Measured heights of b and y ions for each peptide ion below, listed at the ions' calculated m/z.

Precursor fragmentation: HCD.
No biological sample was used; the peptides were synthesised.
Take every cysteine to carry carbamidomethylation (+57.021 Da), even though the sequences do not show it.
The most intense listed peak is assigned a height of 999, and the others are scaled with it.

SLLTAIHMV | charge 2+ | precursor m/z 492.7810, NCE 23
118.086 25 y1
201.123 718 b2
249.127 28 y2
314.207 179 b3
386.186 178 y3
392.723 216 y7^2
415.255 58 b4
486.292 34 b5
499.270 102 y4
570.307 267 y5
671.354 794 y6
736.435 22 b7
784.439 999 y7

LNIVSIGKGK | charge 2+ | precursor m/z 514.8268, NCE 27
147.113 33 y1
204.134 70 y2
228.134 999 b2
341.218 392 b3
389.251 135 y4
401.263 117 y8^2
440.287 72 b4
458.285 221 y9^2
502.335 89 y5
527.319 18 b5
589.367 799 y6
688.435 884 y7
801.519 560 y8
915.562 108 y9

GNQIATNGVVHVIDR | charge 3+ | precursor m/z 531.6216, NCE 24
172.072 76 b2
175.119 58 y1
300.130 235 b3
320.182 11 y5^2
369.716 23 y6^2
403.230 23 y3
413.214 90 b4
447.761 46 y8^2
484.251 25 b5
502.298 20 y4
504.783 90 y9^2
555.307 283 y10^2
590.825 999 y11^2
595.817 11 b12^2
639.357 45 y5
647.367 413 y12^2
711.397 72 y13^2
738.426 40 y6

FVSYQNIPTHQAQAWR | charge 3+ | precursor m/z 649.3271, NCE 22
175.119 3 y1
247.144 133 b2
316.169 4 y5^2
334.176 26 b3
432.235 2 y3
448.728 7 y7^2
499.252 3 y8^2
547.778 149 y9^2
560.294 3 y4
604.320 23 y10^2
625.298 7 b5
631.331 4 y5
658.325 2 b11^2
661.342 63 y11^2
725.371 87 y12^2
739.341 3 b6
759.390 7 y6
806.903 112 y13^2
850.419 999 y14^2
852.425 15 b7
896.449 3 y7
899.953 43 y15^2
1094.549 46 y9

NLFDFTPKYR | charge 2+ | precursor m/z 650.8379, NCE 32
175.119 115 y1
228.134 583 b2
332.692 24 y5^2
338.182 69 y2
375.203 252 b3
406.227 59 y6^2
463.740 84 y7^2
466.277 18 y3
490.230 77 b4
537.274 418 y8^2
563.330 668 y4
593.816 88 y9^2
637.298 18 b5
664.378 365 y5
738.346 15 b6
811.446 549 y6
926.473 844 y7
1073.542 999 y8

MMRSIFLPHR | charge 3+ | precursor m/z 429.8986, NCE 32
156.593 17 y2^2
175.119 487 y1
205.119 211 y3^2
312.178 145 y2
409.231 999 y3
419.189 53 b3
506.221 73 b4
513.304 100 y8^2
522.315 107 y4
578.824 81 y9^2
619.305 320 b5
766.374 479 b6
879.458 49 b7